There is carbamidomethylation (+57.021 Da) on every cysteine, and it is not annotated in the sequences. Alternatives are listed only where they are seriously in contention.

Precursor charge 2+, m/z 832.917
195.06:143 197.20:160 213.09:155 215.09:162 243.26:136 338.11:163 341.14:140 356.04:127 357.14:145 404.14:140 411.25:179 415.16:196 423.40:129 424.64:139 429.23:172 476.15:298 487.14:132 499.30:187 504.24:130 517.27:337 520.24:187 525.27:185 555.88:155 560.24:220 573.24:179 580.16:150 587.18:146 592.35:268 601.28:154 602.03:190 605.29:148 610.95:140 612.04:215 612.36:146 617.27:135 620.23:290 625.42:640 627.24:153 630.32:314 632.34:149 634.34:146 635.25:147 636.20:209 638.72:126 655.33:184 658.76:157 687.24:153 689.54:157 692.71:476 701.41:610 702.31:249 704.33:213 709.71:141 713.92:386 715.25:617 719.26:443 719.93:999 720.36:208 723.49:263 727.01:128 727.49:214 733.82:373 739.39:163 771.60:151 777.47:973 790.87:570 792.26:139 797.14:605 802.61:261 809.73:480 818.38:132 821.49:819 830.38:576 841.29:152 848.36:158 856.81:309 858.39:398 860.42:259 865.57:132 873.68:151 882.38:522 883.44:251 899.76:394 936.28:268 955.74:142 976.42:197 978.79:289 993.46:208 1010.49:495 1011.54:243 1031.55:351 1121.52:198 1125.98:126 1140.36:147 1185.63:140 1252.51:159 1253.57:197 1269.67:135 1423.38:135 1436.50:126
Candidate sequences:
1. IEGLNQQYSDLQTR (confidence 90%)
Matched intensity: 16%
Bond coverage: 8 of 13
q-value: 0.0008
Protein's organism: Trichodesmium erythraeum
Marked peaks: 882.38 (y7), 1010.49 (y8), 719.26 (y6), 517.27 (y4), 883.44 (y7 isotope), 1011.54 (y8 isotope), 993.46 (y8-NH3), 1121.52 (y9-NH3), 499.30 (a5 or y4-H2O), 655.33 (b6), 215.09 (a2), 1252.51 (y10), 627.24 (a6 or y10++), 632.34 (y5), 404.14 (y3), 243.26 (b2)

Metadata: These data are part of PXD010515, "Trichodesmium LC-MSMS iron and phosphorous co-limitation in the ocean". Biological source: Trichodesmium erythraeum IMS101. The sample: strain: IMS101. The enzyme used for digestion was trypsin. For these measurements the instrument was Orbitrap Fusion. Fragment m/z values are accurate only to about 0.5.